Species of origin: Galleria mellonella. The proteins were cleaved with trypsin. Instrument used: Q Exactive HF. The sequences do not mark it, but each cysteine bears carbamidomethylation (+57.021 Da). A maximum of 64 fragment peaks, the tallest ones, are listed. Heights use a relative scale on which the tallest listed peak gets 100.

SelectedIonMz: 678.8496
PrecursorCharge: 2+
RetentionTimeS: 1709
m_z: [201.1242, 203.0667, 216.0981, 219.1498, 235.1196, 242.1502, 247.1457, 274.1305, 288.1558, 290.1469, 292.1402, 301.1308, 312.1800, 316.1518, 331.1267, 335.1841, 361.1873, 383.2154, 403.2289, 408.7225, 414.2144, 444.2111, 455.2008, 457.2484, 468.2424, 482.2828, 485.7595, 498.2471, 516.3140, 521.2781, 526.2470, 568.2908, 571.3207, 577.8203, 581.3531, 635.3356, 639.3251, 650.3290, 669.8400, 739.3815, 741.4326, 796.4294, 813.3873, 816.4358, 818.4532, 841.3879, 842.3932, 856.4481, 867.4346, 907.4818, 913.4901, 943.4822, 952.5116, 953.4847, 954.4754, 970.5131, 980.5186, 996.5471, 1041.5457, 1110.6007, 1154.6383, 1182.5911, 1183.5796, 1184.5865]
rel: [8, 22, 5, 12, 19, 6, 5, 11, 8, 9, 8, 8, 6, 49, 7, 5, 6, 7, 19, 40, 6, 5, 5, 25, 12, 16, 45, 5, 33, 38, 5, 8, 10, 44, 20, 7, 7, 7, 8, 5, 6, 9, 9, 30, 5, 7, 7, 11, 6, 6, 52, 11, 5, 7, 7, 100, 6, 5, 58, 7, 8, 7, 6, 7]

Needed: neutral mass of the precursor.
With 1.00728 as the proton mass, (m/z − 1.00728) × 2 = 1355.685 Da.

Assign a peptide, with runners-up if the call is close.
SDLAGPHYLLDR [99%]

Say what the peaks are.
203.0667,b2
235.1196,int(PH)
242.1502,int(LAG)
288.1558,a3
290.1469,y2
292.1402,int(GPH)
301.1308,int(HY)
316.1518,b3
403.2289,y3
408.7225,y6^2
414.2144,int(HYL)
444.2111,b5
457.2484,y7^2
485.7595,y8^2
516.3140,y4
521.2781,y9^2
577.8203,y10^2
635.3356,y11^2
669.8400,prec-H2O^2
739.3815,int(PHYLLD)
813.3873,a8
816.4358,y6
841.3879,b8
842.3932,b8 isotope
913.4901,y7
952.5116,y8-H2O
953.4847,y8-NH3
954.4754,b9
970.5131,y8
1041.5457,y9
1154.6383,y10
1182.5911,b11